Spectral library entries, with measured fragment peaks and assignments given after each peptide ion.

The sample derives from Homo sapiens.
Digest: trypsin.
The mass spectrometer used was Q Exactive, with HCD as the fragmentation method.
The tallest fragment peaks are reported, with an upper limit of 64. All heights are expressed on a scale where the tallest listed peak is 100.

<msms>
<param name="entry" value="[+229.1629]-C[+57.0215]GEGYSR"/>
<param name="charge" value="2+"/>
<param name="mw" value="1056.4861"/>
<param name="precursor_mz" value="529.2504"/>
<x>135.746 136.076 143.732 145.362 147.086 154.150 157.108 158.092 159.436 169.712 173.149 175.119 175.156 176.789 186.153 187.071 188.160 193.097 202.119 218.060 227.114 228.098 230.170 244.093 245.113 245.124 246.469 248.181 262.150 274.502 288.635 347.102 347.171 358.327 362.205 376.275 390.201 425.369 428.488 447.221 465.208 482.236 520.246 523.692 548.270 559.377 576.264 633.286 651.271 668.300 714.374 768.355 770.262 796.350 828.329 855.386 865.376 881.478 882.349 883.350 885.352 899.367 900.367 902.376</x>
<i>3 60 3 3 3 3 4 40 3 3 4 65 4 3 3 6 4 4 5 4 5 4 58 4 4 36 3 20 8 4 4 6 4 4 24 5 24 5 4 31 7 55 10 4 15 6 51 100 5 35 4 65 5 40 21 9 6 6 19 20 24 38 84 62</i>
<label>"" "Y immonium" "" "" "" "" "y1-18" "y1-17" "" "" "" "y1" "" "" "" "internal GE" "" "" "" "" "" "" "cleaved tag" "internal GEG" "" "y2-17" "" "" "y2" "" "" "" "" "" "a1" "" "b1" "" "" "b2" "y4-17" "y4" "precursor-18^2" "" "a3" "" "b3" "b4" "y6-17" "y6" "" "a5" "" "b5" "" "" "b6-18" "" "" "" "" "" "" ""</label>
</msms>
ID confidence: 99%

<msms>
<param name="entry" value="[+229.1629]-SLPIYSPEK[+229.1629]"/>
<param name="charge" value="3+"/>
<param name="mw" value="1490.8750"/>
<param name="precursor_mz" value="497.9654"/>
<x>120.081 136.076 157.097 167.081 170.081 173.149 175.156 176.160 178.086 183.149 185.092 198.076 199.108 223.108 227.103 230.170 248.180 251.103 264.173 269.113 289.207 292.684 299.191 301.188 301.689 317.202 345.205 365.239 375.273 376.275 402.291 412.275 429.283 430.286 483.348 487.307 491.303 504.316 505.318 509.329 527.339 601.368 602.371 612.428 638.369 639.422 640.423 689.402 699.386 775.490 803.486 834.456 852.463</x>
<i>1 64 4 2 2 2 2 2 2 3 2 7 6 4 3 27 5 2 4 2 5 2 2 2 27 27 2 1 2 46 16 5 4 100 3 8 3 2 41 2 16 2 48 26 1 3 65 14 2 6 8 2 4</i>
<label>"" "Y immonium" "internal SP-28" "internal SP-18" "" "" "" "" "" "" "internal SP" "" "internal PE-28" "internal YS-28" "internal PE" "cleaved tag" "" "internal YS" "" "" "a1" "y3-18^2" "" "" "y3^2" "b1" "y4^2" "" "" "y1" "a2" "b2-18" "" "b2" "" "y2-18" "" "" "y2" "b3-18" "b3" "" "y3" "a4" "" "" "b4" "y4" "" "a5" "b5" "y5-18" "y5"</label>
</msms>
ID confidence: 99%

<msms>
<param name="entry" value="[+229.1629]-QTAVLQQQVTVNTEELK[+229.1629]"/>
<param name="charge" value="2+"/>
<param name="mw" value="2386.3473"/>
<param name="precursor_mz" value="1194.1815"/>
<x>138.055 173.150 176.160 186.153 230.170 240.098 247.196 257.124 330.234 358.228 368.157 376.275 415.249 431.281 441.267 459.276 486.286 489.359 502.319 512.303 530.313 597.335 600.394 601.387 618.402 629.382 742.465 747.449 759.491 842.529 848.494 870.523 887.548 928.484 945.508 962.535 998.578 1015.608 1061.594 1126.641 1145.630 1162.651 1176.672 1185.671 1225.706 1261.720 1308.743 1326.758 1372.748 1389.768 1407.810 1425.828 1500.811 1517.833 1518.832 1539.896 1628.884 1645.886 1646.896 1742.967 1758.978 1887.722 2185.958 2233.228</x>
<i>6 7 2 7 46 4 4 8 19 50 4 40 6 8 3 41 12 33 15 8 94 3 3 17 29 100 53 13 10 3 16 36 6 2 3 30 20 3 13 22 2 31 2 14 14 11 3 7 6 9 3 3 3 8 9 3 3 6 7 3 9 3 3 3</i>
<label>"" "" "" "" "cleaved tag" "" "" "internal QQ" "a1" "b1" "" "y1" "" "a2" "b2-18" "b2" "" "y2" "a3" "b3-18" "b3" "" "y3-18" "a4" "y3" "b4" "b5" "y4" "" "a6" "y5" "b6" "" "" "y6-17" "y6" "b7" "" "y7" "b8" "y8-17" "y8" "" "precursor-17^2" "b9" "y9" "b10-18" "b10" "y10-17" "y10" "b11-18" "b11" "y11-17" "y11" "y11 13C" "" "" "y12" "y12 13C" "" "y13" "" "" ""</label>
</msms>
ID confidence: 99%